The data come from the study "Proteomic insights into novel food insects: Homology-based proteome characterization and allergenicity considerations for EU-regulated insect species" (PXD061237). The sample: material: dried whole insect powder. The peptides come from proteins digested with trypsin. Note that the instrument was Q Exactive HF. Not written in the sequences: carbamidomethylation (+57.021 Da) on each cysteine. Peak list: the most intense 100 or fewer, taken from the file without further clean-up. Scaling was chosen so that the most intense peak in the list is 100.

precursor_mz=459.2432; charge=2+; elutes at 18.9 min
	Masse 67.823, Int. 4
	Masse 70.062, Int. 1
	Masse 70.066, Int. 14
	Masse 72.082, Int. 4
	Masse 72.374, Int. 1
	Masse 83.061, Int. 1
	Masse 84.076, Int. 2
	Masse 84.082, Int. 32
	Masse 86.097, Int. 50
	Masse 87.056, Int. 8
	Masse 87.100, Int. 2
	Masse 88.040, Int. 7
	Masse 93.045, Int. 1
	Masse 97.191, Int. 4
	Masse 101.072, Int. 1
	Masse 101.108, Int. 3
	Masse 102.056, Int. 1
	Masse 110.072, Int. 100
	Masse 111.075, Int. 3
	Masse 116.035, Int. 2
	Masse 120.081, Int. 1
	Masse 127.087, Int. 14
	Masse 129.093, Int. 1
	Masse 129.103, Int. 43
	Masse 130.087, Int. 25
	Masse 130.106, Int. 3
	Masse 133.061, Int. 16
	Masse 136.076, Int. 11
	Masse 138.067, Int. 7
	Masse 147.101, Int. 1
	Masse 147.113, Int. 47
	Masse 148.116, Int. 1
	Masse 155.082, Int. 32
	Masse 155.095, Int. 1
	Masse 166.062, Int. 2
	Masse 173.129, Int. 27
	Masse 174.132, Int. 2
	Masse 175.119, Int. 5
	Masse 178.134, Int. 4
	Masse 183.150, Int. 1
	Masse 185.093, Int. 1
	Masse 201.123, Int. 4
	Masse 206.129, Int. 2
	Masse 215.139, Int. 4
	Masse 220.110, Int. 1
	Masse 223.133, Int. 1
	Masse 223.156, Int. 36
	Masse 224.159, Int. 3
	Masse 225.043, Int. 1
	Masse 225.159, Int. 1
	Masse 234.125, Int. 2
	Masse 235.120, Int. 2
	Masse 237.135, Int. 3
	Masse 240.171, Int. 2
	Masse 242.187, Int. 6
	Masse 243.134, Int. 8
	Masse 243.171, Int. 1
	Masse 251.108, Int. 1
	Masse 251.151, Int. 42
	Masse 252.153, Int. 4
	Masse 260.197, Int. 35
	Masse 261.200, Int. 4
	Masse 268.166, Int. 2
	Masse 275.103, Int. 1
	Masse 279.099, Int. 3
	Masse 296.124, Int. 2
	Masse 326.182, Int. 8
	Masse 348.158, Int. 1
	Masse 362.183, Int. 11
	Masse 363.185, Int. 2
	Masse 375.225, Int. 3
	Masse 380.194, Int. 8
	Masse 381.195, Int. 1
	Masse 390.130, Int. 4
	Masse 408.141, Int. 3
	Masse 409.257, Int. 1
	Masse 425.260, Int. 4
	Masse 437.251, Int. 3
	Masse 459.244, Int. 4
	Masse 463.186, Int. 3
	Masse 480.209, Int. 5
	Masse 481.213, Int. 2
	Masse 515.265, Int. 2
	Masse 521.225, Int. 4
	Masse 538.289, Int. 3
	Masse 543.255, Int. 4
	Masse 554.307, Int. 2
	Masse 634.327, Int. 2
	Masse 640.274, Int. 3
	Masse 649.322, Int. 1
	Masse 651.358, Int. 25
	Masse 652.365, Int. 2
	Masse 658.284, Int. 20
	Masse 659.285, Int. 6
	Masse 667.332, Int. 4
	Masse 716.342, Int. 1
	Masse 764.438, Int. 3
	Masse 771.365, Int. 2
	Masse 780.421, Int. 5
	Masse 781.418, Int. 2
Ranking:
1. HLEYDLK (99%)
Molecular formula: C42H64N10O13
Calculated monoisotopic mass: 916.4654 Da
Error: +7.0 ppm
Matched intensity: 69%
Bond coverage: 6 of 6
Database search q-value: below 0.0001
Measured neutral mass: 916.472 Da
Stretches of unproven order: none
Interpreted peaks:
110.072,imm(H)
86.097,imm(L/I)
147.113,y1
129.103,y1-H2O
251.151,b2
223.156,a2
260.197,y2
84.082,imm(K-NH3)
130.087,y1-NH3
658.284,b5
362.183,b3-H2O
136.076,imm(Y)
243.134,int. LE
380.194,b3
88.040,imm(D)
659.285,b5+i
242.187,y2-H2O
780.421,y6
459.244,parent²⁺
543.255,b4
521.225,int. LEYD
667.332,y5
390.130,int. EYD-H2O
252.153,b2+i
215.139,int. LE-CO
261.200,y2+i
640.274,b5-H2O
101.108,imm(K)
224.159,a2+i
408.141,int. EYD
111.075,imm(H)+i
538.289,y4
279.099,int. YD
130.106,y1-H2O+i
375.225,y3
87.100,imm(L/I)+i
515.265,a4
781.418,y6+i
363.185,b3-H2O+i
771.365,b6
148.116,y1+i
243.171,y2-NH3
102.056,imm(E)
381.195,b3+i
649.322,y5-H2O